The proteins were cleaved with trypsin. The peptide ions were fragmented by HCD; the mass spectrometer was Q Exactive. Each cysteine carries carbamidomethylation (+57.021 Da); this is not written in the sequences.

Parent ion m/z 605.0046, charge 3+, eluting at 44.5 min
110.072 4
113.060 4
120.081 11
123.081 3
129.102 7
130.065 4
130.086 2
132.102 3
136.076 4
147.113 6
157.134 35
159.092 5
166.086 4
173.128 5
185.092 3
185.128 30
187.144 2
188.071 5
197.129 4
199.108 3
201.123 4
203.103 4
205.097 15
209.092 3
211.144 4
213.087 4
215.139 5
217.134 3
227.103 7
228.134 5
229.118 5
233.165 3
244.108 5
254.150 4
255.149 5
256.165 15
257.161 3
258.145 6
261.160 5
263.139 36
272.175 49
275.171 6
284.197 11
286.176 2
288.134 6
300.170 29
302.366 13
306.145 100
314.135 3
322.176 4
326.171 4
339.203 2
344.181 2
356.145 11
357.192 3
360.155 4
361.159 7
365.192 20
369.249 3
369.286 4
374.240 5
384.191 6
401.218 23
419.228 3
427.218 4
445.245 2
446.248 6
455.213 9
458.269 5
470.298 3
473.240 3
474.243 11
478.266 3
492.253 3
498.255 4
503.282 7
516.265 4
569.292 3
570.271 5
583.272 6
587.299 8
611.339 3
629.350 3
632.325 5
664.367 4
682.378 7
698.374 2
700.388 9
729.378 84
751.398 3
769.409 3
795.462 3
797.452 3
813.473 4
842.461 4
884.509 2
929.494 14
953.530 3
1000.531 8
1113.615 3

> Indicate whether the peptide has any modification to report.
Nope.

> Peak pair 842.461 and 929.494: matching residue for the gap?
Between the peaks lies a gap of 87.033, matching serine (S), for which the residue mass is 87.032.

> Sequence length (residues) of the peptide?
Peptide length = 17 residues.

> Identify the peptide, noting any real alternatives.
ALALTTELASLPEEVQK (confidence 0.99)

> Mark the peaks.
147.113 -> y1+ | 275.171 -> y2+ | 374.240 -> y3+ | 503.282 -> y4+ | 632.325 -> y5+ | 729.378 -> y6+ | 365.192 -> y6++ | 842.461 -> y7+ | 929.494 -> y8+ | 1000.531 -> y9+ | 1113.615 -> y10+ | 185.128 -> b2+ | 256.165 -> b3+ | 369.249 -> b4+ | 470.298 -> b5+ | 700.388 -> b7+ | 813.473 -> b8+ | 884.509 -> b9+ | 129.102 -> y1-H2O+ | 130.086 -> y1-NH3+ | 257.161 -> y2-H2O+ | 258.145 -> y2-NH3+ | 492.253 -> y9-NH3++ | 682.378 -> b7-H2O+ | 795.462 -> b8-H2O+ | 953.530 -> b10-H2O+ | 157.134 -> a2+ | 286.176 -> int(ALT) | 326.171 -> int(TEL-H2O) | 344.181 -> int(TEL) | 356.145 -> int(PEE) | 427.218 -> int(SLPE) | 455.213 -> int(PEEV) | 583.272 -> int(PEEVQ)

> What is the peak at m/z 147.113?
m/z 147.113, ion y1+, the last residue (K), charge 1+.

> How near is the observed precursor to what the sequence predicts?
The calculated value is m/z 605.0033, and the resulting error is +2.2 ppm.

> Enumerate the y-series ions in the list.
y1, y2, y3, y4, y5, y6, y7, y8, y9 and y10.

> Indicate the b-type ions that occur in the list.
b2, b3, b4, b5, b7, b8 and b9.